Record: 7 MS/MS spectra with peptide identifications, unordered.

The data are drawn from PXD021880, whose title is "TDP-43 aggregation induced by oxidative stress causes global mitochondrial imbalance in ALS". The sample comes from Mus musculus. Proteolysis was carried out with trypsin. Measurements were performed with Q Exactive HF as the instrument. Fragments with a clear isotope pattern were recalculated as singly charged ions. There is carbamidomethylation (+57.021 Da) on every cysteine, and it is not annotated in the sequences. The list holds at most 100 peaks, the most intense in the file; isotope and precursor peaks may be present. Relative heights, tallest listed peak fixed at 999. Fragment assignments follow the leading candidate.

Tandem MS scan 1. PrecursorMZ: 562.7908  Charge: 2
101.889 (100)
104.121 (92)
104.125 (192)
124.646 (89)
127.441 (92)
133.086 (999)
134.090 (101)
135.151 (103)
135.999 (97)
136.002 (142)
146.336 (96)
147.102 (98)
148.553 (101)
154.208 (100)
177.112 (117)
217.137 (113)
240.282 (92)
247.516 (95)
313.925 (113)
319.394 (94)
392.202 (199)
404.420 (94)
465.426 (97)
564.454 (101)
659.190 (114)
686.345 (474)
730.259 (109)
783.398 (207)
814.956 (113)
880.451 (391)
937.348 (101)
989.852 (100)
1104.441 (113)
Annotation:
- 686.345: y5
- 783.398: y6
- 392.202: y6++
- 880.451: y7
- 217.137: a2
Call: MLPPPPMWR
Confidence: fairly high, 90%
Theoretical neutral mass: 1123.5671 Da
Intensity explained: 26%
Species: Mus musculus
Observed mass: 1123.567 Da
Order taken from the database: M1-L2, P5-R9

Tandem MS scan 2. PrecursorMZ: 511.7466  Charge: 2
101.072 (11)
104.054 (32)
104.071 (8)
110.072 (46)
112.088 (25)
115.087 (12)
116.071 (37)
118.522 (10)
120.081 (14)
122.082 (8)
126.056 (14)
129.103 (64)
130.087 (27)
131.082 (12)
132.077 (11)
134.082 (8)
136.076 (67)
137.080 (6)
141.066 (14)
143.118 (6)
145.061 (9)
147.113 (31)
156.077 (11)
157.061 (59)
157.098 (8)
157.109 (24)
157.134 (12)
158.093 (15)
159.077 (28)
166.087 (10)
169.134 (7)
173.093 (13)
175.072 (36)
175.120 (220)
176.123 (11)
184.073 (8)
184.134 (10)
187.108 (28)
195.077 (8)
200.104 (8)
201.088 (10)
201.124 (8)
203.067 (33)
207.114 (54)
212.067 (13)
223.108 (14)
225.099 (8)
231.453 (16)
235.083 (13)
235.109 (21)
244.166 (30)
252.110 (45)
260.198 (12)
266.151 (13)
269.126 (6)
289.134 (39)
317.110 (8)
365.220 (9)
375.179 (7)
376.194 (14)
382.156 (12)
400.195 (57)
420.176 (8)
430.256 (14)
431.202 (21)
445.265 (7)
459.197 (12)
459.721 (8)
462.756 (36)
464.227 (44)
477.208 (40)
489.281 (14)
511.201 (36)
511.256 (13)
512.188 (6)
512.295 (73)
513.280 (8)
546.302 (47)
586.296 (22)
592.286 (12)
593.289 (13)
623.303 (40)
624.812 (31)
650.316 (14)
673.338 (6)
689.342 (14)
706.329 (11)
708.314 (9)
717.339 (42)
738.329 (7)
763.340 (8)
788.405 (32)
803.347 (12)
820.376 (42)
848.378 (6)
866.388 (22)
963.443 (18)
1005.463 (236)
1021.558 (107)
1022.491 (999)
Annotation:
- 175.120: y1
- 623.303: y5
- 738.329: y6
- 866.388: y7
- 400.195: b3
- 586.296: b5
- 717.339: b6
- 848.378: b7
- 157.109: y1-H2O
- 158.093: y1-NH3
- 289.134: y2-NH3
- 420.176: y3-NH3
- 689.342: a6
- 1022.491: parent
- 101.072: immonium Q
- 104.054: immonium M
- 112.088: immonium R-NH3
- 176.123: y1 isotope
Call: RQDSVMMR
Confidence: high, 98%
Theoretical neutral mass: 1021.4797 Da
Intensity explained: 45%
Species: Mus musculus
Observed mass: 1021.479 Da
Order taken from the database: S4-V5

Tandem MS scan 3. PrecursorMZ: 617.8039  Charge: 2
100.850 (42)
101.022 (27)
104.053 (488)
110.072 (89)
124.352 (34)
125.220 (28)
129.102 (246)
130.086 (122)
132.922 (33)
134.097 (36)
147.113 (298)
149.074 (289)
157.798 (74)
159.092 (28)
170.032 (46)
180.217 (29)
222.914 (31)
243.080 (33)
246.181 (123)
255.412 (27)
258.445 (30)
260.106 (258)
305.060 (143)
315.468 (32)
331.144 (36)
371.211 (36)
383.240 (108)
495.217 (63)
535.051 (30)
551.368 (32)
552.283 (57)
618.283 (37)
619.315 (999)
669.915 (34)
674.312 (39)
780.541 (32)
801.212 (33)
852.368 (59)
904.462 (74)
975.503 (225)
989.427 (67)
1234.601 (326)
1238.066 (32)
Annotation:
- 147.113: y1
- 246.181: y2
- 383.240: y3
- 904.462: y7
- 975.503: y8
- 552.283: y9++
- 260.106: b2
- 331.144: b3
- 852.368: b7
- 989.427: b8
- 495.217: b8++
- 129.102: y1-H2O
- 130.086: y1-NH3
- 243.080: b2-NH3
- 1234.601: parent
- 104.053: immonium M
- 110.072: immonium H
Call: MQASYRDHVK
Confidence: high, 99%
Theoretical neutral mass: 1233.5924 Da
Intensity explained: 54%
Species: Mus musculus
Observed mass: 1233.593 Da
Order taken from the database: S4-D7

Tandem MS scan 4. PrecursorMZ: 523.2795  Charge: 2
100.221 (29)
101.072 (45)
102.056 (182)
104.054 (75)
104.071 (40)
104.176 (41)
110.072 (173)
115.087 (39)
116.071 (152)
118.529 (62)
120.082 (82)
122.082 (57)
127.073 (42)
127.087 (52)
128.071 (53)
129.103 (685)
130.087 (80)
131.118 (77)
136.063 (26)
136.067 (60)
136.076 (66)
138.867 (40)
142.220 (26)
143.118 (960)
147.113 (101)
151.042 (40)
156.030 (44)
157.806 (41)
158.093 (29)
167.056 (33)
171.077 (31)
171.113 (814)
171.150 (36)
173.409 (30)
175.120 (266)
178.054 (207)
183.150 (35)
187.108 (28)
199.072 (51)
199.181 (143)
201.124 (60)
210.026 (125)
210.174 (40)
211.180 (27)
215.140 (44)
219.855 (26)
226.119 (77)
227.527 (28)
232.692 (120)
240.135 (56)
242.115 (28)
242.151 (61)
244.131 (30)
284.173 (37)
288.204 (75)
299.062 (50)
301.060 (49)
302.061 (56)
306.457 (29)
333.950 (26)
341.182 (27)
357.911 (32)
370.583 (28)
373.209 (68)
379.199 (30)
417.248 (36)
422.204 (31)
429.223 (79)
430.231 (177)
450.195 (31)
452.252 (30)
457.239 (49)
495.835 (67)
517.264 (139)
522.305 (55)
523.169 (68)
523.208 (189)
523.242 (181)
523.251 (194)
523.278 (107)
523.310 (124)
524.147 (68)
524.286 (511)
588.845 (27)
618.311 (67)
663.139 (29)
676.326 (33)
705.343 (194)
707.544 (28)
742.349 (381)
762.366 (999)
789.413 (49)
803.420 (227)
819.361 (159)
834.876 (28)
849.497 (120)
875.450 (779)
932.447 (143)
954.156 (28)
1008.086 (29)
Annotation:
- 147.113: y1
- 373.209: y3
- 430.231: y4
- 517.264: y5
- 618.311: y6
- 705.343: y7
- 762.366: y8
- 875.450: y9
- 171.113: b2
- 129.103: y1-H2O
- 130.087: y1-NH3
- 429.223: y9-H2O++
- 143.118: a2
- 523.278: parent++
- 242.115: internal SGP
- 102.056: immonium E
Call: AVLGSTSGPEK
Confidence: high, 99%
Theoretical neutral mass: 1044.5451 Da
Intensity explained: 46%
Species: Mus musculus
Observed mass: 1044.544 Da
Order taken from the database: A1-V2, P9-E10

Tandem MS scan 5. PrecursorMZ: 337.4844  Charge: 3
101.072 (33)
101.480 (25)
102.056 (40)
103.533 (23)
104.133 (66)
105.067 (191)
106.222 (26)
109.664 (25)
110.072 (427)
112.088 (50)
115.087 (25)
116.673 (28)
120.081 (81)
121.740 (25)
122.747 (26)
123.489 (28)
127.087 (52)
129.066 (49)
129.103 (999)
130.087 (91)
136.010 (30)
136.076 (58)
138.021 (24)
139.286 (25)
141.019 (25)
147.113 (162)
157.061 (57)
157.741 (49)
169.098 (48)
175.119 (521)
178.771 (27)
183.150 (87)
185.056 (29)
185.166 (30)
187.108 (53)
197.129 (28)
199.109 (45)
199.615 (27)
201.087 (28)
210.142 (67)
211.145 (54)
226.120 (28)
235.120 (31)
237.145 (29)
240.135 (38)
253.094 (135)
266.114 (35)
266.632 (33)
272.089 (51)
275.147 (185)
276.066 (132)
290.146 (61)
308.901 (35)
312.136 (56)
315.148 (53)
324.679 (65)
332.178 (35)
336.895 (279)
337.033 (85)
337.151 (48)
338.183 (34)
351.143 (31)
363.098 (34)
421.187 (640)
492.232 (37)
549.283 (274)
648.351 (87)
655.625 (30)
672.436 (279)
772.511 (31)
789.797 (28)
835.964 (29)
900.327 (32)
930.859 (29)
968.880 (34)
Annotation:
- 175.119: y1
- 290.146: y2
- 421.187: y3
- 549.283: y4
- 275.147: y4++
- 648.351: y5
- 324.679: y5++
- 363.098: b3
- 266.632: y4-NH3++
- 112.088: immonium R-NH3
Call: SCDVKMDR
Confidence: high, 98%
Theoretical neutral mass: 1009.4321 Da
Intensity explained: 29%
Species: Mus musculus
Observed mass: 1009.431 Da
Order taken from the database: S1-D3

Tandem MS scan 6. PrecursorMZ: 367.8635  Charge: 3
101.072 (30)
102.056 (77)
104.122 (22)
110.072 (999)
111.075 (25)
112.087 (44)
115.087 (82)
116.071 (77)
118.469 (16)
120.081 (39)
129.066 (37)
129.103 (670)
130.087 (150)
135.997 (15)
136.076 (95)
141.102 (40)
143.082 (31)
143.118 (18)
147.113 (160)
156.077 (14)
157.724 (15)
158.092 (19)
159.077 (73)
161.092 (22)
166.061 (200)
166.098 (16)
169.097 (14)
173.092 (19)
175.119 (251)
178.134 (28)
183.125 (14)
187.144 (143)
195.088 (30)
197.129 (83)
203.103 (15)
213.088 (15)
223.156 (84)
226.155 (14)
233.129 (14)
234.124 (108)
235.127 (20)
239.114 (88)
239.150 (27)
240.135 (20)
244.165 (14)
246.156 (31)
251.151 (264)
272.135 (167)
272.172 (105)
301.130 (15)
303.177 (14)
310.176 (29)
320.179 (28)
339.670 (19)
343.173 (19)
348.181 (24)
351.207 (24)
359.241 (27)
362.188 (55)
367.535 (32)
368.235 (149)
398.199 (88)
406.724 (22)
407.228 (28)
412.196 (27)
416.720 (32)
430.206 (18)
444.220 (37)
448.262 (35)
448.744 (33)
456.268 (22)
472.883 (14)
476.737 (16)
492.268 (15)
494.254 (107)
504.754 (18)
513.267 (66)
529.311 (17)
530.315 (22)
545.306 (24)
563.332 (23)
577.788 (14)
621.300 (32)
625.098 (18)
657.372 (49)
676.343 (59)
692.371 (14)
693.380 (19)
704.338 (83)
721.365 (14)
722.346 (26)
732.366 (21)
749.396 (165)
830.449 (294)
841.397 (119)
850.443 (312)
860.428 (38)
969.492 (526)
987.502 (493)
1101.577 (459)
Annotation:
- 175.119: y1
- 246.156: y2
- 359.241: y3
- 545.306: y5
- 351.207: y6++
- 830.449: y7
- 272.135: b2
- 158.092: y1-NH3
- 406.724: y7-H2O++
- 362.188: parent-NH3+++
- 1101.577: parent
- 102.056: immonium E
- 112.087: immonium R-NH3
Call: RDERGELAR
Confidence: fairly high, 90%
Theoretical neutral mass: 1100.5687 Da
Intensity explained: 18%
Species: Mus musculus
Observed mass: 1100.569 Da
Order taken from the database: R1-D2, G5-E6

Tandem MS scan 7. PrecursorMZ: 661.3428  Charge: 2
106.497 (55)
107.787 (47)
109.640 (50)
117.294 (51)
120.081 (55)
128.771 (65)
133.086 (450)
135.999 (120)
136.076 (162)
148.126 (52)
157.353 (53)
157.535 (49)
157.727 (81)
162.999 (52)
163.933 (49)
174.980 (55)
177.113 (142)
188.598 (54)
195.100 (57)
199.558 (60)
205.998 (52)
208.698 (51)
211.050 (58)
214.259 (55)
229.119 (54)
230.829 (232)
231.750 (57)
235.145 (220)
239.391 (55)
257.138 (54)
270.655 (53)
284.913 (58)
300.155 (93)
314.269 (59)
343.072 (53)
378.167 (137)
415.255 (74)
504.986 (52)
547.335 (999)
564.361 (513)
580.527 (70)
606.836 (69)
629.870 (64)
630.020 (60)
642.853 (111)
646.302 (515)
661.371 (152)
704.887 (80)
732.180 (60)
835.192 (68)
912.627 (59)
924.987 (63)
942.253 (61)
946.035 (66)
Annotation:
- 547.335: y4
- 229.119: b2
- 646.302: b6
Call: DLTQSTEKLMR
Confidence: fairly high, 85%
Theoretical neutral mass: 1320.6708 Da
Intensity explained: 25%
Species: Mus musculus
Observed mass: 1320.671 Da
Order taken from the database: D1-L2, T3-T6, K8-R11